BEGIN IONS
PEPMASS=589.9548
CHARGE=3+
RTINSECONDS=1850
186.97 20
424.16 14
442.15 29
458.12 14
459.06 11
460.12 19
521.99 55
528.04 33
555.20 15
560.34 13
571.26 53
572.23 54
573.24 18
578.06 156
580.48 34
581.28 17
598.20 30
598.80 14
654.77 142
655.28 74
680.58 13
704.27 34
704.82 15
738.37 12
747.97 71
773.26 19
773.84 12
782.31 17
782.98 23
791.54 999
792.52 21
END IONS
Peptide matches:
1. SVSSVLPGCAEPWNHGK (90%)
Mods: none | Formula: C77H118N22O24S | Error: +0.9 ppm | Backbone bonds with an ion: 5 of 16 | Source protein: Immunoglobulin heavy constant alpha 1 (IGHA1, P01876) | Residues: 184-200 | Observed mass: 1766.843 Da
Annotation: 791.54 = y(15)^2, 654.77 = y(12)^2, 747.97 = y(14)^2, 704.27 = y(13)^2, 528.04 = y(15)^3, 598.20 = y(11)^2

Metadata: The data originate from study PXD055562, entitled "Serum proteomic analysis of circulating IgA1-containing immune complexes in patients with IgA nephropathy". The specimen is from Homo sapiens. The sample: material: blood serum; extract: monomeric IgA1 fraction. The proteins underwent trypsin digestion. Data acquired on LTQ Orbitrap Velos. Expect fragment mass errors of up to 0.5 m/z.